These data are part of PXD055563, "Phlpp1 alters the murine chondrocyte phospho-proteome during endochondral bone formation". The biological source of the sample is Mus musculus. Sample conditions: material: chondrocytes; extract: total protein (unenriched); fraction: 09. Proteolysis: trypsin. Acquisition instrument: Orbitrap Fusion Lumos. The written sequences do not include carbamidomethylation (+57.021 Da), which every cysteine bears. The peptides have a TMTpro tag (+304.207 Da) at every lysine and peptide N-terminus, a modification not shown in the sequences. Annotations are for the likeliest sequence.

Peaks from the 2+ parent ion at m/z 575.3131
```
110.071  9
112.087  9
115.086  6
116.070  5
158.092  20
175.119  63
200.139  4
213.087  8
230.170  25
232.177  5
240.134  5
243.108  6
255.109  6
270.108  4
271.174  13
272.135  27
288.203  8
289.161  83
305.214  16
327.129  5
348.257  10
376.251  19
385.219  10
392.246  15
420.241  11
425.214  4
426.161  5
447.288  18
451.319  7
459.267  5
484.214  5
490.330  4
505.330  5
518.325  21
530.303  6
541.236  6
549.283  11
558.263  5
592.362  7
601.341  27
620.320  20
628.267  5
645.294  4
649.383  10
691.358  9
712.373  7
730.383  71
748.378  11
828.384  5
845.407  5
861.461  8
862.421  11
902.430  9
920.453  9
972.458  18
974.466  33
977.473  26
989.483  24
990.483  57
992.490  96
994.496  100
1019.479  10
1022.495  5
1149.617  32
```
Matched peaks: {"175.119": "y1 +R", "289.161": "y2 +N", "558.263": "y5 +GPD", "645.294": "y6 +S", "392.246": "b1 +S", "505.330": "b2 +L", "592.362": "b3 +S", "649.383": "b4 +G", "861.461": "b6 +PD", "158.092": "y1-NH3", "272.135": "y2-NH3", "484.214": "y4-NH3", "541.236": "y5-NH3", "628.267": "y6-NH3", "1149.617": "prec", "270.108": "int(GPD)", "327.129": "int(PDN)", "112.087": "imm. R-NH3", "305.214": "whole tag"}
Top candidate: SLSGPDNR
Match probability: 99%
Elemental formula: C41[13C]7H81N13[15N]2O17; Calculated mass: 1148.6110 Da; Intensity explained: 30%; Bond coverage: 6 of 7; From protein: RNA-binding protein EWS (Ewsr1, Q61545); Location: 293-300; Observed mass: 1148.612 Da; Order not shown by the fragments: P5-D6